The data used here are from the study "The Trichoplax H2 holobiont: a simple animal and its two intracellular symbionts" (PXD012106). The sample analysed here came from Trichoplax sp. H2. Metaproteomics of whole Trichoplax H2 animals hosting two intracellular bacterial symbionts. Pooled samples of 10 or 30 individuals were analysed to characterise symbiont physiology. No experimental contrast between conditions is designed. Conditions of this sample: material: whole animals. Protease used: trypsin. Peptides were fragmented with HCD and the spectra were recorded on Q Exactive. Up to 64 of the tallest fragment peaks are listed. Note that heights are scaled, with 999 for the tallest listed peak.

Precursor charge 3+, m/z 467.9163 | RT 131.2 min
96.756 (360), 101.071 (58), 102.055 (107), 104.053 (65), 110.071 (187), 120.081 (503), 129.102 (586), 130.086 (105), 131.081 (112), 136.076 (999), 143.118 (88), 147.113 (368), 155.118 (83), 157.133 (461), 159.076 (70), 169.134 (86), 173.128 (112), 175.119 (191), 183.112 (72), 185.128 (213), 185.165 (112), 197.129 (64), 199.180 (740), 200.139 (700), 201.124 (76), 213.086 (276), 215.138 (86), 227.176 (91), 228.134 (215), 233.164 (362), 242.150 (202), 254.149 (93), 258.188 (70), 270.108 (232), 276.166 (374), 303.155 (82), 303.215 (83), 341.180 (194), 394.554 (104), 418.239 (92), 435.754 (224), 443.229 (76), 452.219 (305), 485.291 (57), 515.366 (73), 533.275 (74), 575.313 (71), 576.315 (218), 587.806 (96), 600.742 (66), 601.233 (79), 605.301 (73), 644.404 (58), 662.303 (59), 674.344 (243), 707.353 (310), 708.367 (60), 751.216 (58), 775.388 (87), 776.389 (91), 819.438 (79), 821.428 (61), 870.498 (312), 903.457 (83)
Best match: YGPDVPEEVIRK [very strong, 99%]
Modified residues: none
Matched intensity: 34%
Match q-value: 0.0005
Fragment ions:
102.055  immonium E
129.102  y1-H2O
130.086  y1-NH3
136.076  immonium Y
147.113  y1
200.139  y3-NH3^2+
258.188  y4^2+
270.108  int GPD
303.215  y2
394.554  y10^3+
435.754  y7^2+
485.291  y8^2+
515.366  y4
644.404  y5
870.498  y7